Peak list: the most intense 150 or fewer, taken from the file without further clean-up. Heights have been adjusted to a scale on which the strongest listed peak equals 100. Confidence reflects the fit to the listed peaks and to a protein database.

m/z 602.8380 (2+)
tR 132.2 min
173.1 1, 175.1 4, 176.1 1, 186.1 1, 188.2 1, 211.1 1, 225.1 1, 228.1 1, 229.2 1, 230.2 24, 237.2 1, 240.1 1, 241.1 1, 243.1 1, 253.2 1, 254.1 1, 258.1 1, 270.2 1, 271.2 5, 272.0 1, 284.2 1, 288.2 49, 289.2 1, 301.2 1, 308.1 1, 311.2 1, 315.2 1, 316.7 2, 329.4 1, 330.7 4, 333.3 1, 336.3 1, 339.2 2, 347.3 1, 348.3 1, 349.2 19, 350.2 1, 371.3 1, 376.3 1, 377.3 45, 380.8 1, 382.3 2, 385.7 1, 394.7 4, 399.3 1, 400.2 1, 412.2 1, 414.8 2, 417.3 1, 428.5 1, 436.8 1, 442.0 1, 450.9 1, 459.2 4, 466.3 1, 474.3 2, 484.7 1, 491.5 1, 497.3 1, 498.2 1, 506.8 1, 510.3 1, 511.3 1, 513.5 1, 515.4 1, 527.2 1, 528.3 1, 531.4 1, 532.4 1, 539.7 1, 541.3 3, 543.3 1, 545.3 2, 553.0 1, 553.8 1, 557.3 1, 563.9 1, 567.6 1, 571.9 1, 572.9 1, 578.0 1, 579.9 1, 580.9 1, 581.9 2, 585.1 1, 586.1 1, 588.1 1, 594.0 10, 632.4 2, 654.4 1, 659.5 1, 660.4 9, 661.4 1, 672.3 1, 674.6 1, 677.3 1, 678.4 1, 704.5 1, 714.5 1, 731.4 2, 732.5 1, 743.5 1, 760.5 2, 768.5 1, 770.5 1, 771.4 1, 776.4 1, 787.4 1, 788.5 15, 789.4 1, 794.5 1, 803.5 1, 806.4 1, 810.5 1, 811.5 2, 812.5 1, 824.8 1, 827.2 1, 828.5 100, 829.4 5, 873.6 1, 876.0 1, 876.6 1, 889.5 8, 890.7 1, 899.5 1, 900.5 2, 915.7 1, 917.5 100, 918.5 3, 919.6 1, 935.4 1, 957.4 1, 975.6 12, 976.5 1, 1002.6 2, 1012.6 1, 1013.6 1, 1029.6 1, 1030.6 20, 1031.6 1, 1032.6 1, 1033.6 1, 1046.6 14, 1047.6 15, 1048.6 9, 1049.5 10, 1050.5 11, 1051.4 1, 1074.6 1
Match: [+229.1629]-FPWQELR [0.99]
Modified residues: a TMT 6/10/11-plex tag on the N-terminus | Monoisotopic mass: 1203.6603 Da | Precursor mass error: +0.9 ppm | Share of listed intensity explained: 69% | Cleavages seen: 6 of 6 | Residues whose order the peaks leave open: none
Peak labels:
- 175.1: y1
- 271.2: y2-NH3
- 288.2: y2
- 349.2: a1
- 377.3: b1
- 414.8: y6²⁺
- 545.3: y4
- 594.0: parent-H2O²⁺
- 660.4: b3
- 661.4: b3+i
- 731.4: y5
- 732.5: y5+i
- 788.5: b4
- 789.4: b4+i
- 811.5: y6-NH3
- 812.5: y6-NH3+i
- 828.5: y6
- 829.4: y6+i
- 889.5: a5
- 917.5: b5
- 918.5: b5+i
- 1002.6: a6
- 1030.6: b6
- 1031.6: b6+i

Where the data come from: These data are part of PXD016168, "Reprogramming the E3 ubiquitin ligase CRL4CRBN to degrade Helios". The sample analysed here came from Homo sapiens. The sample: run type: fraction series; strain: Jurkat; material: cells; health: T-cell acute lymphoblastic leukemia cell line; time: 4 hours; tmt channels: vehicle (DMSO) x3, ALV1 1 µM, ALV2 1 µM; fraction: 10. Digestion was done with trypsin. Instrument = Orbitrap Fusion Lumos; fragmentation = CID. MS2 resolution: low (0.5 m/z tolerance).